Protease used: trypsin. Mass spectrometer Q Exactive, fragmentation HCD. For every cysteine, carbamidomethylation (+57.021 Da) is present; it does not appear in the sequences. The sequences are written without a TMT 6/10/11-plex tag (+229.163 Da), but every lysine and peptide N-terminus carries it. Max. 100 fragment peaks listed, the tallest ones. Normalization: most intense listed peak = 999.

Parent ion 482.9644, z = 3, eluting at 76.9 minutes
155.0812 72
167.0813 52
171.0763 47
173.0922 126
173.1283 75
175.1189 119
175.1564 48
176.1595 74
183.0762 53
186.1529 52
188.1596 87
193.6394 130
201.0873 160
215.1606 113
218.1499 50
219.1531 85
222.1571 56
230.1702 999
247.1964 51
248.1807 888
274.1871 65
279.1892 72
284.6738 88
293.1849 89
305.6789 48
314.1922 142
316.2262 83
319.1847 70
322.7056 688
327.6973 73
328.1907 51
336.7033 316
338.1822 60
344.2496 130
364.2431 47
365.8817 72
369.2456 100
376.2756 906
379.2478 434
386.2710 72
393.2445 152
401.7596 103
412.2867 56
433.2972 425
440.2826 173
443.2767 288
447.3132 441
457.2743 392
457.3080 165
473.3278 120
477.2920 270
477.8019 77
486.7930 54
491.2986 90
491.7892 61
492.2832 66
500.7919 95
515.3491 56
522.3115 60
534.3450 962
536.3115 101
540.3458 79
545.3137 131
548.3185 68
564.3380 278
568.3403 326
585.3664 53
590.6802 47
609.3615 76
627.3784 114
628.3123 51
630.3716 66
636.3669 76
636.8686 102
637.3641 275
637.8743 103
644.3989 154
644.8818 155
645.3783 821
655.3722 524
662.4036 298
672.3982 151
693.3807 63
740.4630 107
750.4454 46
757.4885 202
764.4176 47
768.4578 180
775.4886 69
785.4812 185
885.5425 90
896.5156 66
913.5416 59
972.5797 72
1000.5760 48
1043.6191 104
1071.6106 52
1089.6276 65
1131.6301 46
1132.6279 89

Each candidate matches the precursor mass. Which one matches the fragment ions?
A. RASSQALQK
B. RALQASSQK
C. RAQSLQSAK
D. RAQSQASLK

Option C. The b and y ions that match come to 6 for A, 6 for B, 20 for C and 11 for D.

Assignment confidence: 99%
Fragment ions:
b1^2 193.64
tag ion 230.17
b3-NH3^2 284.67
b3^2 293.18
b4-H2O^2 327.70
b4-NH3^2 328.19
b4^2 336.70
y1 376.28
b1 386.27
b5^2 393.24
b2-NH3 440.28
y2 447.31
b6^2 457.27
b2 457.31
parent-NH3^3 477.29
b7-H2O^2 491.79
b7^2 500.79
y8-H2O^2 522.31
y3 534.35
b8^2 536.31
b3-NH3 568.34
b3 585.37
y4-H2O 644.40
y4-NH3 645.38
b4-NH3 655.37
y4 662.40
b4 672.40
a5 757.49
b5-NH3 768.46
y5 775.49
b5 785.48
a6 885.54
b6-NH3 896.52
b6 913.54
a7 972.58
b7 1000.58
a8 1043.62
b8 1071.61